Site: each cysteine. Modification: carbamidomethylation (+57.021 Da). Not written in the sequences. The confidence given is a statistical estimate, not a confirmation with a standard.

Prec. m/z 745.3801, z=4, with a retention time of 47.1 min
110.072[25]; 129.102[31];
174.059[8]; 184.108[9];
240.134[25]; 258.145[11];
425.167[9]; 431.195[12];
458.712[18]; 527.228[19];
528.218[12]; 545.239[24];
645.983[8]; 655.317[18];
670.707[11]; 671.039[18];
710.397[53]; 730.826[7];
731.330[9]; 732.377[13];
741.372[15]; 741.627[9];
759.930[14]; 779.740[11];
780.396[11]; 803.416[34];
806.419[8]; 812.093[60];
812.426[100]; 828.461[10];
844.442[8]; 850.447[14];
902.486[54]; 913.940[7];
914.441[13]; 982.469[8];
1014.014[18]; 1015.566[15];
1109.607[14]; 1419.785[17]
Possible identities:
1. [+42.0106]-MEKNPPDDTGPVHVPLGHIVANEKWR (0.99)
Modified residues: acetylation on the N-terminus
Precursor error: +1.5 ppm
Share of listed intensity explained: 79%
Species: Homo sapiens
Observed mass: 2977.491 Da
Order not fixed by the main ion series: E2-K3, P6-D8, T9-V12, P15-G17, N22-R26
Assigned peaks:
732.377: y5
803.416: y6
902.486: y7
1015.566: y8
1419.785: y12
710.397: y12++
759.930: y13++
828.461: y14++
670.707: y18+++
779.740: y21+++
812.093: y22+++
174.059: b1
431.195: b3
545.239: b4
730.826: b13++
913.940: b17++
982.469: b18++
655.317: b18+++
527.228: b4-H2O
528.218: b4-NH3
240.134: internal EK-H2O
258.145: internal EK
425.167: internal PPDD
110.072: Imm-H
671.039: y18+++ M+1
731.330: b13++ M+1
812.426: y22+++ M+1
914.441: b17++ M+1

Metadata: The sample analysed here came from Homo sapiens. The enzyme used for digestion was trypsin. The peptide ions were fragmented by HCD.